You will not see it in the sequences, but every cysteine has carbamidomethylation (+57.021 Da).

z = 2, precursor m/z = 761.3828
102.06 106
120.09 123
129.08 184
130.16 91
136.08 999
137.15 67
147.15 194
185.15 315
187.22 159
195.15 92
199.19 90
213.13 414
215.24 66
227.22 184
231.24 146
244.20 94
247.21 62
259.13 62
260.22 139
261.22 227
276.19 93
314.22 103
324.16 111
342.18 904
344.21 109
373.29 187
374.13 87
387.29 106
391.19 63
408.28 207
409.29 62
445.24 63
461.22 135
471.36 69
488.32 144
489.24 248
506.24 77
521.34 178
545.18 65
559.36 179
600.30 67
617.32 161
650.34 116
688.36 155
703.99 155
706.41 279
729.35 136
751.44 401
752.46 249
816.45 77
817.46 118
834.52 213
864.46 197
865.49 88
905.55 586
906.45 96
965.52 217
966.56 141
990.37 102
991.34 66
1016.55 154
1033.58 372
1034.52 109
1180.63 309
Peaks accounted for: 120.09 imm. F | 129.08 y1-H2O | 147.15 y1 | 185.15 a2 | 195.15 b2-H2O | 213.13 b2 | 260.22 y2 | 314.22 a3 | 324.16 b3-H2O | 342.18 b3 | 373.29 y3 | 461.22 a4 | 488.32 y4 | 489.24 b4 | 559.36 y5 | 600.30 b5-NH3 | 617.32 b5 | 688.36 b6 | 703.99 y12(2+) | 706.41 y6 | 817.46 y7-NH3 | 834.52 y7 | 905.55 y8 | 906.45 y8 iso1 | 1016.55 y9-NH3 or b9-H2O | 1033.58 y9 | 1180.63 y10
Ranked matches:
#1 DPEFQAQFADLLK | 0.99
Mods: none
Chemical formula: C70H104N16O22
Calculated mass: 1520.7511 Da
Share of listed intensity explained: 53%
Backbone bonds with an ion: 12 of 12
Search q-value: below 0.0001

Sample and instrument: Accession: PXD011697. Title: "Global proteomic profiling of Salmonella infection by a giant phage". The analysed material came from Salmonella phage SPN3US. Sample conditions: material: cells; medium: M9CA medium with glucose. Peptides were generated by digestion with trypsin. Instrument used: Orbitrap Fusion Lumos. Fragment masses are of low resolution, good to about 0.5 m/z.